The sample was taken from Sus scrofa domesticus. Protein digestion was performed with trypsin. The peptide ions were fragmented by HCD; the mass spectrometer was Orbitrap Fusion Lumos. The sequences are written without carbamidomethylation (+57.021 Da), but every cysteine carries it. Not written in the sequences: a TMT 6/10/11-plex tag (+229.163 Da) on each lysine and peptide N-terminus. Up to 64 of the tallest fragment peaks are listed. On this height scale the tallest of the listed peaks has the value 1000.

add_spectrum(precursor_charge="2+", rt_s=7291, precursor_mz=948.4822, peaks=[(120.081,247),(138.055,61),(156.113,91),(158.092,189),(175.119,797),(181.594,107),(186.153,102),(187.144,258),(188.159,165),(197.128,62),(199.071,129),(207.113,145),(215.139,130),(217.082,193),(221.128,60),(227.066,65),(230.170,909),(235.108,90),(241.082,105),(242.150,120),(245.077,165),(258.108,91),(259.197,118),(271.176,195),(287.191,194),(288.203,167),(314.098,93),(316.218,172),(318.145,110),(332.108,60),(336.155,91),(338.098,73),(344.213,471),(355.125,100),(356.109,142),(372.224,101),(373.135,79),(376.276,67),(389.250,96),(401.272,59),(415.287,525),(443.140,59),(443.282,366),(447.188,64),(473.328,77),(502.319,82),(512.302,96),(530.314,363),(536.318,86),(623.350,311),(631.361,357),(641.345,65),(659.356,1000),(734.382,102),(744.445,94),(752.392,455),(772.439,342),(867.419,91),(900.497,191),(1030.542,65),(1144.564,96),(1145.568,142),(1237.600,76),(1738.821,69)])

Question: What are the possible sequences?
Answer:
#1 GGVSELQEDESFTLR (99%)

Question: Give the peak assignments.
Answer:
| m/z | ion |
|---|---|
| 659.36 | b5 |
| 230.17 | intact tag |
| 175.12 | y1 |
| 415.29 | a3 |
| 344.21 | b2 |
| 752.39 | y6 |
| 443.28 | b3 |
| 530.31 | b4 |
| 631.36 | a5 |
| 772.44 | b6 |
| 623.35 | y5 |
| 187.14 | int(TL-CO) |
| 120.08 | imm F |
| 271.18 | y2-NH3 |
| 287.19 | b1 |
| 217.08 | int(SE) |
| 900.50 | b7 |
| 158.09 | y1-NH3 |
| 316.22 | a2 |
| 288.20 | y2 |
| 245.08 | int(ED) |
| 207.11 | int(SF-CO) |
| 215.14 | int(TL) |
| 199.07 | int(SE-H2O) |
| 242.15 | int(LQ) |
| 259.20 | a1 |
| 318.15 | int(SFT-H2O) |
| 734.38 | y6-H2O |
| 372.22 | y3-NH3 |
| 355.13 | int(QED-H2O) |
| 1144.56 | b9 |
| 389.25 | y3 |
| 512.30 | b4-H2O |
| 744.45 | a6 |
| 314.10 | int(DES-H2O) |
| 336.16 | int(SFT) |
| 258.11 | int(QE) |
| 867.42 | y7 |
| 235.11 | int(SF) |
| 536.32 | y4 |
| 502.32 | a4 |
| 373.14 | int(QED) |
| 1237.60 | y10 |
| 227.07 | int(ED-H2O) |
| 641.35 | b5-H2O |
| 197.13 | int(TL-H2O) |
| 332.11 | int(DES) |